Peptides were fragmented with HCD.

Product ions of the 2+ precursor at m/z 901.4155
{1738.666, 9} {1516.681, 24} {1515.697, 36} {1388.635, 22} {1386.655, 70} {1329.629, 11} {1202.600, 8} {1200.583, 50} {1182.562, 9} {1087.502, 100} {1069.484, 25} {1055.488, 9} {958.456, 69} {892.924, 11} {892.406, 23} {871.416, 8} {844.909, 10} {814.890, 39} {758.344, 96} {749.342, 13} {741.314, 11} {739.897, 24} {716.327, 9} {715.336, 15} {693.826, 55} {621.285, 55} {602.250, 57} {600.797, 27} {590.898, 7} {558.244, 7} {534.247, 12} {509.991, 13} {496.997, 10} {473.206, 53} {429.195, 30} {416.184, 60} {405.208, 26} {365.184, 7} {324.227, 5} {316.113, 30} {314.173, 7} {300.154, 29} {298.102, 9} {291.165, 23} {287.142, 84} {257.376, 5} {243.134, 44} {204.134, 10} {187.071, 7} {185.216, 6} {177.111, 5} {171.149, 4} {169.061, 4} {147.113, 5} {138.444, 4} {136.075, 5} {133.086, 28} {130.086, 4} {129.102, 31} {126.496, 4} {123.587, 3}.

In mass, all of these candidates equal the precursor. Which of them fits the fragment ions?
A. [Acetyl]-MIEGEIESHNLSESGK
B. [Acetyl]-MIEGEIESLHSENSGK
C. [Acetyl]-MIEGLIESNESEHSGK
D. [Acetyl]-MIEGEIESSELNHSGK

The answer is B, [Acetyl]-MIEGEIESLHSENSGK. Totals of matched b and y ions: 19 for A, 22 for B, 12 for C and 19 for D.

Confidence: 0.99
Explained peaks: 1087.502 [y_10], 758.344 [y_7], 287.142 [b_2], 1386.655 [y_13], 958.456 [y_9], 416.184 [b_3], 602.250 [b_5], 693.826 [y_13²⁺], 621.285 [y_6], 473.206 [b_4], 1200.583 [y_11], 243.134 [IE internal], 814.890 [y_15²⁺], 1515.697 [y_14], 129.102 [y_1-H2O], 429.195 [IEGE internal], 316.113 [EGE internal], 300.154 [IEG internal], 600.797 [y_11²⁺], 405.208 [y_4], 1069.484 [y_10-H2O], 892.406 [prec-H2O²⁺], 291.165 [y_3], 715.336 [b_6], 749.342 [y_14-H2O²⁺], 534.247 [y_5], 1329.629 [y_12], 741.314 [y_7-NH3], 204.134 [y_2], 298.102 [EGE-H2O internal], 1182.562 [y_11-H2O], 871.416 [y_8], 187.071 [EG internal], 147.113 [y_1], 169.061 [EG-H2O internal], 130.086 [y_1-NH3]